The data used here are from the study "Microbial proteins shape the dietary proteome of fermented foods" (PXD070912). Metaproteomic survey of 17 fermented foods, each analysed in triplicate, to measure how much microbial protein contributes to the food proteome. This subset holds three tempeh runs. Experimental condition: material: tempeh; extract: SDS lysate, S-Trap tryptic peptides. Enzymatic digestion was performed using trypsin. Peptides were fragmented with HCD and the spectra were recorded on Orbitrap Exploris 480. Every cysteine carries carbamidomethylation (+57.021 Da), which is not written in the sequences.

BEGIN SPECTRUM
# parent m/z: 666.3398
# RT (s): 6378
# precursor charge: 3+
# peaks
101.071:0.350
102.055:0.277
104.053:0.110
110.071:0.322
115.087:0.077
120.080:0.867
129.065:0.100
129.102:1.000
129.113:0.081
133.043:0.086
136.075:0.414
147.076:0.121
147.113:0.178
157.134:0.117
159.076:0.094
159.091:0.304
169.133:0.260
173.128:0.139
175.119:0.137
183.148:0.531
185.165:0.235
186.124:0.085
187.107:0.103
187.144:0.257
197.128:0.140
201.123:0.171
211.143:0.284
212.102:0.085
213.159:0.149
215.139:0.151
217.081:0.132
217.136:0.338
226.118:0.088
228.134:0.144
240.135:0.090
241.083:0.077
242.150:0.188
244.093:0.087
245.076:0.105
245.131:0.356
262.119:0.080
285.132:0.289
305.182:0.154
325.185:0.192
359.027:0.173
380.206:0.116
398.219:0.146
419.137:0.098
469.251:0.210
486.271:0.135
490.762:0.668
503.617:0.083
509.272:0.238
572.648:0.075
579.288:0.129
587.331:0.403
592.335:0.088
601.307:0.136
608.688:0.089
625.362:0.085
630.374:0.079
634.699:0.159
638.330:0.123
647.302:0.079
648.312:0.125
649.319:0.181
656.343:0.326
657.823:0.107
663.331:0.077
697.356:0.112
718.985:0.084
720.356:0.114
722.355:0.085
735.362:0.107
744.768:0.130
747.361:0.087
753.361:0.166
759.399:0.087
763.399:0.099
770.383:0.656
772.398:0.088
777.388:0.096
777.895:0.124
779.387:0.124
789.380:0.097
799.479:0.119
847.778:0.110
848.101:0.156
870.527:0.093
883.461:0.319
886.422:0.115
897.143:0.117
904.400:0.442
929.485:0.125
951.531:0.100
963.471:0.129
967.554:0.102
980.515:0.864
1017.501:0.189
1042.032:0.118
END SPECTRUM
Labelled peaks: {"147.113": "y_1", "305.182": "y_3", "509.272": "y_5", "656.343": "y_6", "770.383": "y_7", "883.461": "y_8", "980.515": "y_9", "490.762": "y_9++", "245.131": "b_2", "486.271": "b_4", "789.380": "b_7", "904.400": "b_8", "1017.501": "b_9", "129.102": "y_1-H2O", "186.124": "y_2-H2O", "187.107": "y_2-NH3", "638.330": "y_6-H2O", "753.361": "y_7-NH3", "747.361": "y_14-H2O++", "469.251": "b_4-NH3", "217.136": "a_2", "325.185": "PLN internal", "419.137": "STDD internal", "101.071": "imm. Q", "104.053": "imm. M", "120.080": "imm. F"}
Peptide call: LMLQSTDDLPLNFGFTGK, 0.99
Chemical formula: C90H141N21O28S
Mass error: +0.0 ppm
Explained intensity: 44%
Bonds covered: 11 of 17
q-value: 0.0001
Observed mass: 1995.998 Da
Order taken from the database: L1-M2, L3-Q4, S5-D7, G14-F15, T16-G17